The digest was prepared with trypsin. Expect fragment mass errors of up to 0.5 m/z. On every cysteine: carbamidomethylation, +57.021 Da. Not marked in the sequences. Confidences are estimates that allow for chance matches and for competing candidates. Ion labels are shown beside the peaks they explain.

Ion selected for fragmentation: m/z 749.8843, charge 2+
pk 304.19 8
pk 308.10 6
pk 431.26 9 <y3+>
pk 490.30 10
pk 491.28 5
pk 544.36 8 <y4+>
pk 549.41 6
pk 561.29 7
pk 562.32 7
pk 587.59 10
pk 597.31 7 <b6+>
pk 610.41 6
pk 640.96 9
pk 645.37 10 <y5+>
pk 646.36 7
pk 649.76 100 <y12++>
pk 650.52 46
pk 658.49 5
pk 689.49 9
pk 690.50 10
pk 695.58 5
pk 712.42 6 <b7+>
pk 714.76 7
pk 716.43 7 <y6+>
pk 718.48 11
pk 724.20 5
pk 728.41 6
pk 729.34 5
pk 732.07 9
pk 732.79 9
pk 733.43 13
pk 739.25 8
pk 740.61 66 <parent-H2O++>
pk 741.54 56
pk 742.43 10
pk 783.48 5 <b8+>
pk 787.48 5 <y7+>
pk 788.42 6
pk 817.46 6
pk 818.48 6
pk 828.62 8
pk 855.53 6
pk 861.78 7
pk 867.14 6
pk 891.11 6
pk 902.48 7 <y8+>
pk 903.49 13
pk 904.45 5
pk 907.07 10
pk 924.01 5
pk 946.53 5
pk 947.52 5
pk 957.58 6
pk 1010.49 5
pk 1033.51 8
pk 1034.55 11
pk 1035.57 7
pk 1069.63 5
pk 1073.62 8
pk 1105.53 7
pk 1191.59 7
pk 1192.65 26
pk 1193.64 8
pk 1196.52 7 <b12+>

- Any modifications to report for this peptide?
  None.

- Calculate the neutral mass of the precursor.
  Mass (neutral) 1497.754 Da, computed as (m/z − 1.00728) × 2.

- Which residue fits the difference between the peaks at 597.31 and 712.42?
  The gap amounts to 115.11; the matching residue is aspartate (D) at residue mass 115.03.

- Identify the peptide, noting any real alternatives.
  SNPQGLDAATLQQR
Chance of being right: 0.99